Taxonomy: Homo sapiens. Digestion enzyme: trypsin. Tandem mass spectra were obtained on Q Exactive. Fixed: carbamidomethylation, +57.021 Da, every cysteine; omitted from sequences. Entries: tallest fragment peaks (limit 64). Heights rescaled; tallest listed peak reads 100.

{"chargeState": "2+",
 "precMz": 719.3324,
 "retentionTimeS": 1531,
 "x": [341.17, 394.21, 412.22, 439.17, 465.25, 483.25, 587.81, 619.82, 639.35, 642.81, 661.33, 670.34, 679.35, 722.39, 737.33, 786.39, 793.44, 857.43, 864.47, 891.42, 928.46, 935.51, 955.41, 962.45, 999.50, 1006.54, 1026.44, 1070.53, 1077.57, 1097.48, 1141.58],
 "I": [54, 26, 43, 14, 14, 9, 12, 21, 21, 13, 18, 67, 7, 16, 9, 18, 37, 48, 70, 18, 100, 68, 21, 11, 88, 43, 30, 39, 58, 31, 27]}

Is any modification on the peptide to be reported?
Yes, it carries oxidation on M8 and phosphorylation on S12.

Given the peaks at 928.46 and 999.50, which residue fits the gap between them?
The step is 71.04; alanine (A) has residue mass 71.04 and matches it.

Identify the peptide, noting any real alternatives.
TPAAAAAM[Oxidation]NLAS[Phospho]PR
Estimated confidence: confident

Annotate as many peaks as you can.
439.17: y3; 737.33: y6; 955.41: y8; 1026.44: y9; 1097.48: y10; 412.22: b5; 483.25: b6; 928.46: b10; 999.50: b11; 639.35: y6-H3PO4; 786.39: y7-H3PO4; 857.43: y8-H3PO4; 962.45: y9-CH4SO; 1070.53: y11-H3PO4; 1141.58: y12-H3PO4; 619.82: y13-H3PO4++; 394.21: b5-H2O; 465.25: b6-H2O; 670.34: precursor-H3PO4++

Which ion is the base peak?
Peak at m/z 928.46, assigned b10: the first 10 residues (TPAAAAAMNL), charge 1+.

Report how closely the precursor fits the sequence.
That is an error of +1.3 ppm, since the calculated m/z is 719.3314.

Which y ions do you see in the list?
y3, y6, y8, y9 and y10.

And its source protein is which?
Serine/arginine repetitive matrix protein 2 (SRRM2, Q9UQ35), residues 2261 to 2274.